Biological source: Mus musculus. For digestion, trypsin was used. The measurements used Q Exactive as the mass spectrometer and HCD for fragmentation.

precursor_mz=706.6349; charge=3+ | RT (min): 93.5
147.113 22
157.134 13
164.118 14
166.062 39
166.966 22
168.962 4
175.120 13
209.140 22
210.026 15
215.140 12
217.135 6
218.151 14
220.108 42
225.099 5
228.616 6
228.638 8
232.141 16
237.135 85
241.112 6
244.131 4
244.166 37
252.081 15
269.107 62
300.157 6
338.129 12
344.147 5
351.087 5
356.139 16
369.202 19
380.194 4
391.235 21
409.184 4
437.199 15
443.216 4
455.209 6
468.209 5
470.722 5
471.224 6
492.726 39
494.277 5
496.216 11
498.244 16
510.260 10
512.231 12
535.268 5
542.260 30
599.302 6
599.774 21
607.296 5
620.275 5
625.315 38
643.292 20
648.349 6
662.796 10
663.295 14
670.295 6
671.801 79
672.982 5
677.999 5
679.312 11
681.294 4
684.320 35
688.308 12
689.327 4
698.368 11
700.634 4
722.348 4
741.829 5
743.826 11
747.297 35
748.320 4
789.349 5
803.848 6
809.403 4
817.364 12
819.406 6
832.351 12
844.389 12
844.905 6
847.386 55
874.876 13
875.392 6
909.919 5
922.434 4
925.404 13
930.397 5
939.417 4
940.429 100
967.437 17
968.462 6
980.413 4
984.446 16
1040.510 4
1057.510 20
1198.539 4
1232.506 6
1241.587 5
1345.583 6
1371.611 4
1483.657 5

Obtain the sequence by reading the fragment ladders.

A neutral mass of 2116.883 Da follows from the precursor at m/z 706.6349 with charge 3+.

The y ladder begins at 19.018 (water plus a proton) and is read from the C-terminus:
y1 175.120: +156.102 = R
y2 232.141: +57.021 = G
y3 369.202: +137.061 = H
y4 498.244: +129.042 = E
y5 684.320: +186.076 = W
y6 847.386: +163.066 = Y
y7 984.446: +137.060 = H
y9 1198.539: +214.093 = a gap, perhaps D + V
Going from the last y ion to the whole peptide (MH+): 919.35 = a gap (residues unknown)

The b ladder begins at 1.007 (a proton) and is read from the N-terminus:
b2 269.107: +268.100 = a gap, perhaps H + M
b3 356.139: +87.032 = S
b4 455.209: +99.070 = V
b5 512.231: +57.022 = G
b6 625.315: +113.084 = L/I

b 625.315 plus y 1198.539 differs from the neutral mass plus two protons by 295.04 = a gap (residues unknown)

What the steps support is <gap 268.100>SVGL<gap 295.04><gap 214.093>HYWEHGR; they leave the rest open. Leu and Ile weigh the same, so both are written L.

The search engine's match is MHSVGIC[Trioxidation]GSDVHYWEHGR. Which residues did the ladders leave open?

MH accounts for the 268.100 gap (calc. 268.099).
C[Trioxidation]GS accounts for the 295.04 gap (calc. 295.047).
DV accounts for the 214.093 gap (calc. 214.095).
Calculated mass 2116.884 Da; observed 2116.883 Da.

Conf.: very likely, 90%
Explained peaks: 175.120 y1+ | 209.140 int VH-CO | 225.099 int HS | 232.141 y2+ | 237.135 int VH | 241.112 a2+ | 244.131 int SVG | 269.107 b2+ | 338.129 b3-H2O+ | 356.139 b3+ | 369.202 y3+ | 437.199 b4-H2O+ | 455.209 b4+ | 492.726 y7++ | 498.244 y4+ | 512.231 b5+ | 542.260 y8++ | 599.774 y9++ | 625.315 b6+ | 643.292 y10++ | 662.796 y11-H2O++ | 663.295 y11-NH3++ | 671.801 y11++ | 684.320 y5+ | 700.634 parent-H2O+++ | 747.297 y12++ | 803.848 y13++ | 832.351 y14++ | 847.386 y6+ | 925.404 y16++ | 984.446 y7+ | 1198.539 y9+